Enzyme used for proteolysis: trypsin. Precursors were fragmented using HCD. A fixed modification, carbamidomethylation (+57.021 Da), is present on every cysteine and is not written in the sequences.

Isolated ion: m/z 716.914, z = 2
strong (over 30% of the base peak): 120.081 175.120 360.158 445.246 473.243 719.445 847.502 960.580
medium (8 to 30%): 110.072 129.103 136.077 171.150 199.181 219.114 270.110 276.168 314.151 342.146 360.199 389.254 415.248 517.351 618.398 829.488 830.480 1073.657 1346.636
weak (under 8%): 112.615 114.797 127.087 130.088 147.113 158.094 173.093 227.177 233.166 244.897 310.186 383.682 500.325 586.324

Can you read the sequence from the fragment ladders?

Since the precursor at m/z 716.914 has charge 2+, its neutral mass is 1431.813 Da.

From a start of water plus a proton (19.018), the y ions read from the C-terminal end:
y1 175.120: +156.102 = R
y2 276.168: +101.048 = T
y3 389.254: +113.086 = L/I
y4 517.351: +128.097 = K
y5 618.398: +101.047 = T
y6 719.445: +101.047 = T
y7 847.502: +128.057 = Q
y8 960.580: +113.078 = L/I
Intact peptide (MH+) less the final y ion: 472.24 = a gap of unknown composition

Take a proton (1.007) as the start and read the b series from the N-terminus:
b? 360.158: +359.151 = a gap of unknown composition
b? 473.243: +113.085 = L/I
b? 586.324: +113.081 = L/I

Putting the steps together: <359.151>LLQTTKLTR. This is not a full sequence. Read L as L or I.

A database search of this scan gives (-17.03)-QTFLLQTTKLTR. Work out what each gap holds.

(-17.03)-QTF accounts for the 359.151 gap (calc. 359.148).
The peptide's calculated mass is 1431.809 Da.

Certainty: 99%
Peak labels: y6 719.445, imm. F 120.081, y7 847.502, y8 960.580, b4 473.243, a4 445.246, y1 175.120, b3 360.158, y5 618.398, b3-H2O 342.146, y3 389.254, y7-NH3 830.480, y4 517.351, y7-H2O 829.488, y7-H2O(2+) 415.248, y2 276.168, internal LL-CO 199.181, b5 586.324, y4-NH3 500.325, internal LL 227.177, y1-NH3 158.094